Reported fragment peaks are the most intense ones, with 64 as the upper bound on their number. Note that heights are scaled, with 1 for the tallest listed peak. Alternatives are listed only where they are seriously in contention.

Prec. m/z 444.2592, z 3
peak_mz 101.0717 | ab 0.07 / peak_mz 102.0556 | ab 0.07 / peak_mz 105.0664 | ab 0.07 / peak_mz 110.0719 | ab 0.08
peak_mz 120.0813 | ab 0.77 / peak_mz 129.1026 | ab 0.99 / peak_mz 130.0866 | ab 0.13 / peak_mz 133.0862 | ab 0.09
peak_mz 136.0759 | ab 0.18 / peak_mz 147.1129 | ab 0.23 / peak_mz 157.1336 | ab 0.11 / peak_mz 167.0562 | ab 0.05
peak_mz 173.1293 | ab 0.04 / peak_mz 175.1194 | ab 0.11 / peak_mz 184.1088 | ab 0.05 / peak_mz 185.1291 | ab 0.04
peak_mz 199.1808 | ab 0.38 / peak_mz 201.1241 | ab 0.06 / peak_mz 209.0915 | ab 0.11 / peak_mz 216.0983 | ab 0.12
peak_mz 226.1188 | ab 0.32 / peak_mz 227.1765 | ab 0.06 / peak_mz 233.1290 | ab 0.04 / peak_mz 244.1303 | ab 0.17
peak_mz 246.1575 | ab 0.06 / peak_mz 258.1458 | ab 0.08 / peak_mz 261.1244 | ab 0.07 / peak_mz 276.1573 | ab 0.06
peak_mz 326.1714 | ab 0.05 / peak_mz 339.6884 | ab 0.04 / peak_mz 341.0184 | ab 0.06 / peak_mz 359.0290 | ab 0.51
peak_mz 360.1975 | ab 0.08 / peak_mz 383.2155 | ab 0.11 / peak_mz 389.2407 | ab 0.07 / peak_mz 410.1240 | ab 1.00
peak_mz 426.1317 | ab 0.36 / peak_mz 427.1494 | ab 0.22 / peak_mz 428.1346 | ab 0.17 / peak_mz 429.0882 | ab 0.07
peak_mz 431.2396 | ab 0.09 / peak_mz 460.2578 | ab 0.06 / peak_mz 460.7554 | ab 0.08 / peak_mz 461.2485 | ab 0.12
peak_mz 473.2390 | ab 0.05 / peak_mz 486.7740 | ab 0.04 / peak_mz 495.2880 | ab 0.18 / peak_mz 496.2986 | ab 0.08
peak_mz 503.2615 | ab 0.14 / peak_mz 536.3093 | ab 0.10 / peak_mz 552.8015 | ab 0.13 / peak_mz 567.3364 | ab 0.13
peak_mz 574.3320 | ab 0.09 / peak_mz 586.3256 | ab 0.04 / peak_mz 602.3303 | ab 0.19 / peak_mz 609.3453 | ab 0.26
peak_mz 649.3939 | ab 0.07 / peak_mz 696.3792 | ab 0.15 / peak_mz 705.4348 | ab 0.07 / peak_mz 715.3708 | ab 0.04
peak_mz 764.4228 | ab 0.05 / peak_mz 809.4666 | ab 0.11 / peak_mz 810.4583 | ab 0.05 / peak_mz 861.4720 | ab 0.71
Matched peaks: 147.1129 (y1); 276.1573 (y2); 389.2407 (y3); 536.3093 (y4); 649.3939 (y5); 764.4228 (y6); 861.4720 (y7); 431.2396 (y7++); 495.2880 (y8++); 552.8015 (y9++); 609.3453 (y10++); 227.1765 (b2); 129.1026 (y1-H2O); 130.0866 (y1-NH3); 258.1458 (y2-H2O); 486.7740 (y8-NH3++); 199.1808 (a2); 326.1714 (internal PDI); 473.2390 (internal PDIF); 586.3256 (internal PDIFL); 715.3708 (internal PDIFLE); 102.0556 (imm. E); 120.0813 (imm. F)
Proposed sequence: LLDKPDIFLEK, probability 0.99
Chemical formula: C63H103N13O18; Precursor error: +1.0 ppm; Cleavages seen: 10 of 10; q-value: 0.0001; Protein: Vacuolar transporter chaperone 3 complex subunit 3 (VTC3, Q02725); Observed mass: 1329.756 Da; Residues whose order the peaks leave open: none

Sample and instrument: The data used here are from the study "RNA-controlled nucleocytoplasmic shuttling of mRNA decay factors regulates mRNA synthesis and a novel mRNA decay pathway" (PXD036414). Taxon: Saccharomyces cerevisiae. The sample: treatment: anti-FLAG pull-down (bait Xrn1-FLAG); extract: SDS-PAGE in-gel tryptic digest. Enzymatic digestion was performed using trypsin. MS/MS on Q Exactive, fragmentation by HCD.